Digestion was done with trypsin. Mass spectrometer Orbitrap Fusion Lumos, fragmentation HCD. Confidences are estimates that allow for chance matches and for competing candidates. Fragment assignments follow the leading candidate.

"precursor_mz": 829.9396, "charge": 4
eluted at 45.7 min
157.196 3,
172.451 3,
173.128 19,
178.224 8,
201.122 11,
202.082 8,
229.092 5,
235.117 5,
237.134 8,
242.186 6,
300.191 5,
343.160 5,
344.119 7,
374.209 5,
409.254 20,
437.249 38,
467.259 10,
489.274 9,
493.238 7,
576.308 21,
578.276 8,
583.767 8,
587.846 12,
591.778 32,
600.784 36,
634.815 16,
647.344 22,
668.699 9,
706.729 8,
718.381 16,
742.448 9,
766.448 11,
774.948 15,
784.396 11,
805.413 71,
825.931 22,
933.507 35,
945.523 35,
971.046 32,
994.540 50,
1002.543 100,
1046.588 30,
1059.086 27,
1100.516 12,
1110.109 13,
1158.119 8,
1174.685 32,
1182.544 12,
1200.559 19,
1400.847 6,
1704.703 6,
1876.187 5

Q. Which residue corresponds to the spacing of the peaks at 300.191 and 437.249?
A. Taking the difference yields 137.058, in agreement with histidine (H), residue mass 137.059.

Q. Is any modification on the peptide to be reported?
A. Yes. The peptide carries the following: oxidation on M17.

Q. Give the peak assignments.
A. 173.128 = a2 | 201.122 = b2 | 202.082 = int NS | 229.092 = int NN | 235.117 = int HP | 237.134 = int VH | 242.186 = int IK | 300.191 = b3 | 343.160 = int NDI | 344.119 = int NND | 374.209 = int IM[+15.9949]L | 409.254 = a4 | 437.249 = b4 | 467.259 = y9^2 | 489.274 = y4 | 493.238 = b9^2 | 576.308 = y5 | 587.846 = y11^2 | 591.778 = b11-18^2 | 600.784 = b11^2 | 647.344 = y6 | 668.699 = y18^3 | 718.381 = y7 | 784.396 = b7 | 805.413 = y8 | 933.507 = y9 | 945.523 = y17^2 | 1002.543 = y18^2 | 1046.588 = y10 | 1059.086 = y19^2 | 1158.119 = y21-17^2 | 1174.685 = y11 | 1182.544 = b11-18 | 1200.559 = b11 | 1400.847 = y13

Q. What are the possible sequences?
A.
* SIVHPSYNSNTLNNDIM[+15.9949]LIKLKSAASLNSR (confidence 99%)

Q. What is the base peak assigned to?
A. At m/z 1002.543: y18^2, corresponding to the last 18 residues (NNDIMLIKLKSAASLNSR), charge 2+.

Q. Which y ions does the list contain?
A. y4, y5, y6, y7, y8, y9, y10, y11, y13, y17, y18 and y19.